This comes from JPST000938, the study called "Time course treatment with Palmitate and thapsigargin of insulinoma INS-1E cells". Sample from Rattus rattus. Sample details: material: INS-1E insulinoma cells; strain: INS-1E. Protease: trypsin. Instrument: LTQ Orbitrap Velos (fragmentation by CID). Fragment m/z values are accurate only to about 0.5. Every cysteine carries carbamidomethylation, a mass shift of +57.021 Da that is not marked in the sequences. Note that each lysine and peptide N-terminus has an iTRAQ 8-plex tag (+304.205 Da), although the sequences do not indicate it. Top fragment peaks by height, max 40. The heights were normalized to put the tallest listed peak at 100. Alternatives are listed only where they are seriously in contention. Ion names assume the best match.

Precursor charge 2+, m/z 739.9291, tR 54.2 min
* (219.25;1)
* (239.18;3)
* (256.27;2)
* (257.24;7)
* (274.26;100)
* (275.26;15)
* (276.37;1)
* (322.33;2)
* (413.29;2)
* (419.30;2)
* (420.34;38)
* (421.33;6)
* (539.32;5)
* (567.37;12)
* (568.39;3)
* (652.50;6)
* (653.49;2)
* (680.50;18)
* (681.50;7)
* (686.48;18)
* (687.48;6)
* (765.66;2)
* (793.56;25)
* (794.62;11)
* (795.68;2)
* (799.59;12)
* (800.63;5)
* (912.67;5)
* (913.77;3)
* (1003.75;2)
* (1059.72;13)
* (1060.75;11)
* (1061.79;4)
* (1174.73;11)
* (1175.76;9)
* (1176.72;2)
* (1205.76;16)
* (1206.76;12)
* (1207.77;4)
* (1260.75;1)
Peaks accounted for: 256.27: y(2)-H2O, 257.24: y(2)-NH3, 274.26: y(2), 420.34: b(1), 421.33: b(1) M+1, 539.32: a(2), 567.37: b(2), 568.39: b(2) M+1, 652.50: a(3), 680.50: b(3), 681.50: b(3) M+1, 686.48: y(6), 687.48: y(6) M+1, 793.56: b(4), 794.62: b(4) M+1, 799.59: y(7), 800.63: y(7) M+1, 912.67: y(8), 913.77: y(8) M+1, 1003.75: b(6), 1059.72: y(9), 1060.75: y(9) M+1, 1205.76: b(8), 1206.76: b(8) M+1
Candidate peptides:
* DFILPISDVR [very high]
PTMs: only the fixed ones | Calculated mass: 1477.8447 Da | Mass error: -0.7 ppm | Share of listed intensity explained: 85% | Source protein: Monofunctional C1-tetrahydrofolate synthase, mitochondrial (Mthfd1l, B2GUZ3) | Location: 925-934 | Precursor neutral mass: 1477.844 Da